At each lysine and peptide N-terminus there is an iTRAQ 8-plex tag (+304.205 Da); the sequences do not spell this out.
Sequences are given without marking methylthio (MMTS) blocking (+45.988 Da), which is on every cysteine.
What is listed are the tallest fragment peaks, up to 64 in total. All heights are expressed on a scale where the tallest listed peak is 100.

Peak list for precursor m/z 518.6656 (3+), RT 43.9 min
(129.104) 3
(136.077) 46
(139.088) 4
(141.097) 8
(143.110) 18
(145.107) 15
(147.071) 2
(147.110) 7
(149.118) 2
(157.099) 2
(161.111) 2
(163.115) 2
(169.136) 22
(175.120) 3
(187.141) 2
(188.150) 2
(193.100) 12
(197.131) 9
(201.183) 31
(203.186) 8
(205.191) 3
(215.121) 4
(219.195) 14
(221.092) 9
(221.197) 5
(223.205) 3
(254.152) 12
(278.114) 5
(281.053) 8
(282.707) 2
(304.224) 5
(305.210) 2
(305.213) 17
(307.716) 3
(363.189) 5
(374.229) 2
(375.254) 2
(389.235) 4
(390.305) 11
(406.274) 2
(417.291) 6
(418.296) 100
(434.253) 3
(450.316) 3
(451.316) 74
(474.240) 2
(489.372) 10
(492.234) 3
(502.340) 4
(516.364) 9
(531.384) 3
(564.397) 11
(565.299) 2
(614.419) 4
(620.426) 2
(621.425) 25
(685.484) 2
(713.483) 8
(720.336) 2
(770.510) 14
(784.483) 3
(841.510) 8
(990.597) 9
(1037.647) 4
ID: LVPVGYGIK - 99%
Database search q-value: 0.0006
Source protein: Elongation factor 1-beta (EEF1B2, P24534)
Location: 177-185
Residues the ladder does not order: none
Fragment matches:
(129.104) 3 (int VG-CO)
(136.077) 46 (imm. Y)
(139.088) 4 (none)
(141.097) 8 (none)
(143.110) 18 (none)
(145.107) 15 (none)
(147.071) 2 (none)
(147.110) 7 (none)
(149.118) 2 (none)
(157.099) 2 (int VG)
(161.111) 2 (none)
(163.115) 2 (none)
(169.136) 22 (none)
(175.120) 3 (none)
(187.141) 2 (none)
(188.150) 2 (none)
(193.100) 12 (int GY-CO)
(197.131) 9 (int VP)
(201.183) 31 (none)
(203.186) 8 (none)
(205.191) 3 (none)
(215.121) 4 (none)
(219.195) 14 (none)
(221.092) 9 (int GY)
(221.197) 5 (none)
(223.205) 3 (none)
(254.152) 12 (int PVG)
(278.114) 5 (int GYG)
(281.053) 8 (none)
(282.707) 2 (y(2)^2+)
(304.224) 5 (none)
(305.210) 2 (none)
(305.213) 17 (tag ion)
(307.716) 3 (none)
(363.189) 5 (none)
(374.229) 2 (none)
(375.254) 2 (none)
(389.235) 4 (none)
(390.305) 11 (a(1))
(406.274) 2 (none)
(417.291) 6 (none)
(418.296) 100 (b(1))
(434.253) 3 (none)
(450.316) 3 (none)
(451.316) 74 (y(1))
(474.240) 2 (none)
(489.372) 10 (a(2))
(492.234) 3 (none)
(502.340) 4 (none)
(516.364) 9 (none)
(531.384) 3 (none)
(564.397) 11 (y(2))
(565.299) 2 (none)
(614.419) 4 (b(3))
(620.426) 2 (none)
(621.425) 25 (y(3))
(685.484) 2 (none)
(713.483) 8 (b(4))
(720.336) 2 (none)
(770.510) 14 (b(5))
(784.483) 3 (y(4))
(841.510) 8 (y(5))
(990.597) 9 (b(7))
(1037.647) 4 (y(7))

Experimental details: Sample origin: Homo sapiens. Recorded for this sample: strain: Calu-3; material: cells. Peptides were produced with trypsin as the protease. Run on TripleTOF 5600.